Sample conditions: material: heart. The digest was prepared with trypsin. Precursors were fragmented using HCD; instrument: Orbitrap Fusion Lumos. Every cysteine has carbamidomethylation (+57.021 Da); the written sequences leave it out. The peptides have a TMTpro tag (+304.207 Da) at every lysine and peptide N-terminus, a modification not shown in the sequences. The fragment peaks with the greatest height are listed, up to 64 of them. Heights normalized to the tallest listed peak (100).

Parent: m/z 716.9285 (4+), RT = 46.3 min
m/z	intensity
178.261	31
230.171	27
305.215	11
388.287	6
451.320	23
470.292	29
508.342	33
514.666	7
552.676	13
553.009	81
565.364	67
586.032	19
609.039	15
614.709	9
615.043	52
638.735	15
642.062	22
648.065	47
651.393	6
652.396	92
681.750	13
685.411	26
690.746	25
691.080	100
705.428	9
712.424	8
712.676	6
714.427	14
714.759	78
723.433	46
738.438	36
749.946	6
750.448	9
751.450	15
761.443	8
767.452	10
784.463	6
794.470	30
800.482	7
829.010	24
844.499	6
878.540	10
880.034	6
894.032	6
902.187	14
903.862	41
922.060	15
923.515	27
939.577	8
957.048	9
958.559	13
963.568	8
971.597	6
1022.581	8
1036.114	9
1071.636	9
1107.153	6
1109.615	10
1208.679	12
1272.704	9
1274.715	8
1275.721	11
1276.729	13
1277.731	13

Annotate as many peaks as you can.
b11+++ 691.080; y4 652.396; b7+++ 553.009; b12+++ 714.759; y3 565.364; b9+++ 615.043; b10+++ 648.065; y5 723.433; b13+++ 738.438; y2 508.342; y6 794.470; b3++ 470.292; y7 923.515; b7++ 829.010; y1 451.320; b8+++ 586.032; b9++ 922.060; y10 1208.679; cleaved tag 305.215; y9 1109.615; b14+++ 767.452; b8++ 878.540; b11++ 1036.114; b12++ 1071.636; y5-H2O 705.428; y8 1022.581; y14++ 963.568; b3 939.577; p-H2O++++ 712.424; b6+++ 514.666; b10++ 971.597; p-NH3++++ 712.676; b13++ 1107.153

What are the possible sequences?
#1 KSDGKIDVSVEAASGGK	near certain, 99%

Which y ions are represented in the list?
y1, y2, y3, y4, y5, y6, y7, y8, y9, y10 and y14.

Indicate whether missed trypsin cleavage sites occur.
Yes, 2; the enzyme did not cut after K1 and K5.